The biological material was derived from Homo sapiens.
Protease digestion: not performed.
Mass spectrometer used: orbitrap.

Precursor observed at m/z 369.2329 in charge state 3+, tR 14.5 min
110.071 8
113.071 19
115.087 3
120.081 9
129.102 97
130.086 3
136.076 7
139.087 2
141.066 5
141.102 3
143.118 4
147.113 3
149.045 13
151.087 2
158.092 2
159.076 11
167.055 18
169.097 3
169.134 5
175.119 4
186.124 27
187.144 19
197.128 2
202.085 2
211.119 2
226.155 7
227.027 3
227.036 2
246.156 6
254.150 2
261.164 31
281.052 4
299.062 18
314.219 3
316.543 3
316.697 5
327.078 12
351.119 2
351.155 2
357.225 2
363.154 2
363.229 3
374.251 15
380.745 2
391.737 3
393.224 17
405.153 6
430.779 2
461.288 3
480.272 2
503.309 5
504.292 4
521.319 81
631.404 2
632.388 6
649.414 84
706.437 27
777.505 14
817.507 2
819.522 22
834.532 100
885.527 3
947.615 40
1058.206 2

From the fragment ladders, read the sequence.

Neutral precursor mass: 1104.677 Da, from m/z 369.2329 at charge 3+.

Series: y; read from: C-terminus; start: water plus a proton (19.018):
y1 147.113: +128.095 = K
y3 374.251: +227.138 = a gap, perhaps A + R, or L/I + N, or Q + V
y4 521.319: +147.068 = F
y5 649.414: +128.095 = K
y6 777.505: +128.091 = K
y7 834.532: +57.027 = G
y8 947.615: +113.083 = L/I
Last y -> MH+ (whole peptide): 158.07 = a gap, perhaps A + S, or G + T

From these steps alone: <gap 158.07>LGKKF<gap 227.138>K. I and L are not distinguished.

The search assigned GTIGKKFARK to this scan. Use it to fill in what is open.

158.07: GT, 158.069 by calculation
227.138: AR, 227.138 by calculation
Its calculated mass is 1104.677 Da, and the precursor gives 1104.677.

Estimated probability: 0.99
Assigned peaks: {"120.081": "Imm-F", "129.102": "y1-H2O", "130.086": "y1-NH3", "141.066": "b2-H2O", "147.113": "y1", "159.076": "b2", "186.124": "int. GK", "254.150": "b3-H2O", "261.164": "y4^2", "314.219": "int. GKK", "316.543": "y8^3", "316.697": "y5-NH3^2", "357.225": "y3-NH3", "363.229": "prec-H2O^3", "374.251": "y3", "380.745": "y6-NH3^2", "461.288": "int. GKKF", "503.309": "y4-H2O", "504.292": "y4-NH3", "521.319": "y4", "632.388": "y5-NH3", "649.414": "y5", "777.505": "y6", "817.507": "y7-NH3", "834.532": "y7", "947.615": "y8"}